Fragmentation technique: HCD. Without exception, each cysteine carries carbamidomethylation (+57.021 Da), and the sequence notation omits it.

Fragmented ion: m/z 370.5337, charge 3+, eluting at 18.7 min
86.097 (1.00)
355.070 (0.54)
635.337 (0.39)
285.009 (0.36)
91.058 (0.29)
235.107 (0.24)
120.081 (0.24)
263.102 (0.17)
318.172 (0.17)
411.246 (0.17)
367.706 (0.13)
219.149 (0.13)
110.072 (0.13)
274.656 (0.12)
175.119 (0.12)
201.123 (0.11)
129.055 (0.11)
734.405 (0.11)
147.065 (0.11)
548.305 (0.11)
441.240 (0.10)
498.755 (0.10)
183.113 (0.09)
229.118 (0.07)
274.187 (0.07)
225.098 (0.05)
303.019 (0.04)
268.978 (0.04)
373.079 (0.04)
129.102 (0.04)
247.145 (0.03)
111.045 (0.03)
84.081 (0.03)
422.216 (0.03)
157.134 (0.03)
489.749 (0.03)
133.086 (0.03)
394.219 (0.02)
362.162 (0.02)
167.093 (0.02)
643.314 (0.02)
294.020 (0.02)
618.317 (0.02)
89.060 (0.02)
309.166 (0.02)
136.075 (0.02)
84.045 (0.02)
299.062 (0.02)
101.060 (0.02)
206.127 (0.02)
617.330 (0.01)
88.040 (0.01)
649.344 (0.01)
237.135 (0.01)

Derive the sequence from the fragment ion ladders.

The 3+ precursor at m/z 370.5337 corresponds to a neutral mass of 1108.579 Da.

y ions, from the C-terminus, starting at water plus a proton (19.018):
y1 175.119: +156.101 = R
y2 274.187: +99.068 = V
y3 411.246: +137.059 = H
y4 548.305: +137.059 = H
y5 635.337: +87.032 = S
y6 734.405: +99.068 = V
Step from the last y ion to MH+: 375.18 = an unresolved gap

Reading, N- to C-terminus: <gap 375.18>VSHHVR (unresolved stretches are given as masses).

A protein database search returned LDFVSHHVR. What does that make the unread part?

The gap of 375.18 is LDF, calculated 375.179.
The whole peptide comes to 1108.578 Da, against 1108.579 measured.

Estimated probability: 0.99
Explained peaks:
175.119  y1
274.187  y2
411.246  y3
206.127  y3++
548.305  y4
274.656  y4++
635.337  y5
318.172  y5++
734.405  y6
367.706  y6++
441.240  y7++
498.755  y8++
229.118  b2
394.219  y3-NH3
617.330  y5-H2O
309.166  y5-H2O++
489.749  y8-H2O++
201.123  a2
219.149  FV-CO internal
225.098  SH internal
235.107  DF-CO internal
237.135  HV internal
247.145  FV internal
263.102  DF internal
86.097  Imm-L/I
88.040  Imm-D
110.072  Imm-H
120.081  Imm-F